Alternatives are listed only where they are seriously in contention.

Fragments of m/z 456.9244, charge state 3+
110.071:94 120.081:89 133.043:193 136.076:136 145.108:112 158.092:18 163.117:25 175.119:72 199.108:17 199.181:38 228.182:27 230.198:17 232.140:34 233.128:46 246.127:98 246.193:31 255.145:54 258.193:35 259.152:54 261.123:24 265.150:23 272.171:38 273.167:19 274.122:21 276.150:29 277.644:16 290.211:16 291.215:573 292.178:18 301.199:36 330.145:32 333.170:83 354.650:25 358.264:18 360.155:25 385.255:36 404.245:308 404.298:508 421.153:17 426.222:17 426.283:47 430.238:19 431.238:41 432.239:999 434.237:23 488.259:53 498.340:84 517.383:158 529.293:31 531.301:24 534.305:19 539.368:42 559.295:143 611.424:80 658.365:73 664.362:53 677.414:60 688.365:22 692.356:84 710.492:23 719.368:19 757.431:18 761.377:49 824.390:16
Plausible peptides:
- (itraq4)-MGVPYC(cam)IIK(itraq4) (confidence 99%)
PTMs: an iTRAQ 4-plex tag on the N-terminus, carbamidomethylation on C6 and an iTRAQ 4-plex tag on K9
Formula: C57[13C]6H105N13[15N]2O14S2
Monoisotopic mass: 1367.7549 Da
Error: -2.6 ppm
Intensity explained: 67%
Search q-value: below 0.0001
Residues the ladder does not order: none
Annotation: immonium C(cam) 133.04, immonium Y 136.08, whole tag 145.11, internal PY-CO 233.13, internal C(cam)I-CO 246.13, internal PY 261.12, internal C(cam)I 274.12, b1 276.15, y1 291.22, b2 333.17, a3 404.25, y2 404.30, internal PYC(cam) 421.15, b3 432.24, y3 517.38, b4 529.29, a5 664.36, y4 677.41, b5 692.36

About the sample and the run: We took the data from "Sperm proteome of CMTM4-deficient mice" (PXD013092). The biological material was derived from Mus musculus. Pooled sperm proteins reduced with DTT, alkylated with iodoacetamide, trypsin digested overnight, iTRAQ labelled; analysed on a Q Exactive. Sample details: material: sperm; itraq mix: Cmtm4 knockout and wild type. The peptides come from proteins digested with trypsin. Note that the instrument was Q Exactive.